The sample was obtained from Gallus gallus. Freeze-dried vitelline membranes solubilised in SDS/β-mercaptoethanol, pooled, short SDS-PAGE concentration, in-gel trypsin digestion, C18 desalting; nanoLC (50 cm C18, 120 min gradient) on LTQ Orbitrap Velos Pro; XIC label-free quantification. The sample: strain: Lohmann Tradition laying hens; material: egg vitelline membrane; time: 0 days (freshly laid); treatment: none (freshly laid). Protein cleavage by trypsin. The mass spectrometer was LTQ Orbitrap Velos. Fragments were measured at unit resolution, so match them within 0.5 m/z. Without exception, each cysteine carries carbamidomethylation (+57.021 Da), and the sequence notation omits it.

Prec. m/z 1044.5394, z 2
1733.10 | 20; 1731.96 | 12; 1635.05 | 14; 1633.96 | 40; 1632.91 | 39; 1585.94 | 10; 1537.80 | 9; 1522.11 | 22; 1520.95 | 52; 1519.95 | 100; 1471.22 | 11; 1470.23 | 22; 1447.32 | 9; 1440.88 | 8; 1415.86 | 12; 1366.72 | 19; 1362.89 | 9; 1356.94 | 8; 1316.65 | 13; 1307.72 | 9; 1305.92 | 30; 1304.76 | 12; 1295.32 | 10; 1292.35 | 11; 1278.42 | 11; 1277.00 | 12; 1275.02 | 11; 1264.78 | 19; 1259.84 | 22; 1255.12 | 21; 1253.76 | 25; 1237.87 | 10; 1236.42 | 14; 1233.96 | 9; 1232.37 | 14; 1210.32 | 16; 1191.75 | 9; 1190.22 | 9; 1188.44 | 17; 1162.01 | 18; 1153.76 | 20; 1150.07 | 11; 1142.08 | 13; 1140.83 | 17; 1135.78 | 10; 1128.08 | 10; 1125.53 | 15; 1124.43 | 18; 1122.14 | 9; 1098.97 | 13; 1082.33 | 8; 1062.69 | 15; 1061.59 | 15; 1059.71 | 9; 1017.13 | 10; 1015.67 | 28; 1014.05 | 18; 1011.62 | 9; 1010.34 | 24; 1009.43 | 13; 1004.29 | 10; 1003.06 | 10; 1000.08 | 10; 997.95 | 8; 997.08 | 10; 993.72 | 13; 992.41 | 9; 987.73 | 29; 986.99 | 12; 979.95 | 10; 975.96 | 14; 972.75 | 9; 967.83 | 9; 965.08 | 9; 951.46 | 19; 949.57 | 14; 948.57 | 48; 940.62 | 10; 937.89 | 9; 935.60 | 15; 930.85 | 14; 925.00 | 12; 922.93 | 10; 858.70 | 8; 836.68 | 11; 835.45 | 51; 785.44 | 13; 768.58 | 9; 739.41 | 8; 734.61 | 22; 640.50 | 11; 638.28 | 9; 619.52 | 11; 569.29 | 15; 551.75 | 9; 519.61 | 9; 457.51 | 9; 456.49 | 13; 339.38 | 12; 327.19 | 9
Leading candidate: DKIVISQNELLTDDDELK (0.99)
Chemical formula: C89H150N22O35 | Monoisotopic mass: 2087.0634 Da | Mass error: +0.4 ppm | Matched intensity: 31% | Backbone bonds with an ion: 9 of 17 | Measured neutral mass: 2087.064 Da
Ion assignments: 1519.95 [y13] | 1520.95 [y13 iso1] | 835.45 [y7] | 948.57 [y8] | 1633.96 [y14 iso1] | 1632.91 [y14] | 1253.76 [b11] | 734.61 [y6] | 1140.83 [b10] | 1061.59 [y9] | 949.57 [y8 iso1] | 456.49 [b4] | 1304.76 [y11] | 1731.96 [y15] | 339.38 [b3-H2O] | 619.52 [y5]